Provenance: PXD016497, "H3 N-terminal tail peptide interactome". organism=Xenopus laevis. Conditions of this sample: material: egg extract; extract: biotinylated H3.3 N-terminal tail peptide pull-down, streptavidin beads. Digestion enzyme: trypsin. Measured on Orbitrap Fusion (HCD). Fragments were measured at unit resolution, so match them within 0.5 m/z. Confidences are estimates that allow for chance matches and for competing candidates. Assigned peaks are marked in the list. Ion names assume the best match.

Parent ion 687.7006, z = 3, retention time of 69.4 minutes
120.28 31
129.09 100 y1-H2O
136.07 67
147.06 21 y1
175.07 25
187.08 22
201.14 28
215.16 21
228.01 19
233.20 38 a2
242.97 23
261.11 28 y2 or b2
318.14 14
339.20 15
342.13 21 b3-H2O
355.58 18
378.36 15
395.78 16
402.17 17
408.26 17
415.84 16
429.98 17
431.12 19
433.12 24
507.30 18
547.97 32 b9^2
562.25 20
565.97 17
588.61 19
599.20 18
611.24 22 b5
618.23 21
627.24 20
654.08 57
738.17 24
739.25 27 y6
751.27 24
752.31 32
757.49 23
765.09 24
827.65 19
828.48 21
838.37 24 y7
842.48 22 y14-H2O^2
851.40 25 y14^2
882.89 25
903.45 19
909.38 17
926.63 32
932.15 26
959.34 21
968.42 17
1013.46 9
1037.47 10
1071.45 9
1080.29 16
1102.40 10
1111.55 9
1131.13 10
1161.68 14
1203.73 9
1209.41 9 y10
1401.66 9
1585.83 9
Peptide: FLVHNIKELEVLM(+15.99)MSNK
Confidence: 55%
Other candidates: FLVHNIKELEVLMM(+15.99)SNK 40%
These differ only in where the modification sits.
Measured neutral mass: 2060.080 Da